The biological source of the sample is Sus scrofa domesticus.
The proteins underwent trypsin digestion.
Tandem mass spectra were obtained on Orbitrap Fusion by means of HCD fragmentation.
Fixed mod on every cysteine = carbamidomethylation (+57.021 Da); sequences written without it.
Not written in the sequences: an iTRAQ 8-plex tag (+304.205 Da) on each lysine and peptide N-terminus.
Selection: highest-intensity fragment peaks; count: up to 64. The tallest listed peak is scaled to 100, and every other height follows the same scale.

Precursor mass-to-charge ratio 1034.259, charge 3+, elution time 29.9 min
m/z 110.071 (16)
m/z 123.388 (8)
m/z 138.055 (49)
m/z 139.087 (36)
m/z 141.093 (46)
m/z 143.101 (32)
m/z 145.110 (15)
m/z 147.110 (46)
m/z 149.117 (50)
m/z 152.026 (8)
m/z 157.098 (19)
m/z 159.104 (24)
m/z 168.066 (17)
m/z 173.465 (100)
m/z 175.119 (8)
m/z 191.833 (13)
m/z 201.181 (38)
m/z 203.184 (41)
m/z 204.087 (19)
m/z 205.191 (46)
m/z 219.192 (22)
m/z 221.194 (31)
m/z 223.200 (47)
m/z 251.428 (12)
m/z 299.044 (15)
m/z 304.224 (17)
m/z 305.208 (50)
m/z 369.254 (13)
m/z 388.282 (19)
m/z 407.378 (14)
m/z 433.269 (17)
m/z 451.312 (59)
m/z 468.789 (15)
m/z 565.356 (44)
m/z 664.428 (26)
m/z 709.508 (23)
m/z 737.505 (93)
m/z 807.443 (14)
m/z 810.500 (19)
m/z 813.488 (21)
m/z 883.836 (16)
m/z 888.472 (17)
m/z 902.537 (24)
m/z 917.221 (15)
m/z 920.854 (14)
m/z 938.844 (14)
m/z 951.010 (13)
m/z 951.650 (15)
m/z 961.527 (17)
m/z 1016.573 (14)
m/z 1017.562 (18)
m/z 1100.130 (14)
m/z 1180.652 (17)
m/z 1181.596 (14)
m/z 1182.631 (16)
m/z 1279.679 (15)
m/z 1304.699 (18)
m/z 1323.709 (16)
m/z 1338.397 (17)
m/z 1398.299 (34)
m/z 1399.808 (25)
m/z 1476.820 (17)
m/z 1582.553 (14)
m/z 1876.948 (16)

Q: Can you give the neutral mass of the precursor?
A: A neutral mass of 3099.755 Da follows from (m/z − 1.00728) × 3.

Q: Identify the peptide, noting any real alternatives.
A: KPDN[Deamidated]KEPVVYDTHVNK (high, 90%)

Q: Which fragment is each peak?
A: y(1) 451.312, y(2) 565.356, y(3) 664.428, y(5) 902.537, y(6) 1017.562, y(8) 1279.679, y(15)++ 1182.631, b(1) 737.505, b(1)++ 369.254, b(6)++ 813.488, b(11)++ 1100.130, a(1) 709.508, imm. H 110.071